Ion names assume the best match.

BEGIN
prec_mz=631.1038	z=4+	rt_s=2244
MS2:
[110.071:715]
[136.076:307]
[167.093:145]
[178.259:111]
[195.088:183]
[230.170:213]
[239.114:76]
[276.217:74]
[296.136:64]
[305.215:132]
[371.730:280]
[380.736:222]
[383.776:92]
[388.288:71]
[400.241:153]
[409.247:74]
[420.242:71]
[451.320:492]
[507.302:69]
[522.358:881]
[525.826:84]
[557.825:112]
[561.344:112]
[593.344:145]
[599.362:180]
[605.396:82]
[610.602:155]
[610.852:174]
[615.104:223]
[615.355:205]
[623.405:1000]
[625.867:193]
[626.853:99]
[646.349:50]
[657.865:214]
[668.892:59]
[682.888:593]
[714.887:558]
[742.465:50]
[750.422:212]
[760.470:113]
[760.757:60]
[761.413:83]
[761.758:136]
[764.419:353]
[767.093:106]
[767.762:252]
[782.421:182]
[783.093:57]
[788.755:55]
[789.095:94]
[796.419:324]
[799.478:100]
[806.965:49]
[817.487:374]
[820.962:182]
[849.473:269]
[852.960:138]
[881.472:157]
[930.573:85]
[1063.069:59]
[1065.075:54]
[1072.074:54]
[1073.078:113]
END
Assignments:
- y1 +K(+304.21), 451.32
- y2 +A, 522.36
- y3 +T, 623.41
- y4 +H, 760.47
- y4++, 380.74
- y5 +G, 817.49
- y5++, 409.25
- y6 +L, 930.57
- b3++ +(+304.21)-M(+15.99)K(+304.21)E, 507.30
- b4++ +T, 557.83
- b5++ +A, 593.34
- b6++ +E, 657.87
- b7++ +N, 714.89
- b8++ +Y, 796.42
- b9++ +L, 852.96
- b10++ +G, 881.47
- y3-H2O, 605.40
- y4-H2O++, 371.73
- y5-H2O, 799.48
- y5-H2O++, 400.24
- p-CH4SO++++, 615.10
- p-NH3++++, 626.85
- GH-CO internal, 167.09
- GH internal, 195.09
- HT internal, 239.11
- GHT internal, 296.14
- immonium H, 110.07
- immonium Y, 136.08
- cleaved tag, 305.22
- p-CH4SO++++ iso1, 615.36
Peptide: (+304.21)-M(+15.99)K(+304.21)ETAENYLGHTAK(+304.21)
Certainty: high, 99%
Modifications: a TMTpro tag on the N-terminus, oxidation on M1, a TMTpro tag on K2 and a TMTpro tag on K14 | Bond coverage: 11 of 13 | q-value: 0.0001 | Protein: Stress-70 protein, mitochondrial (Hspa9, P38647) | Residues: 174-187 | Organism: Mus musculus | Residues the ladder does not order: M1-E3

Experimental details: The sample material stems from Mus musculus. Experimental condition: material: heart. The enzyme used for digestion was trypsin. Instrument: Orbitrap Fusion Lumos; fragmentation: HCD.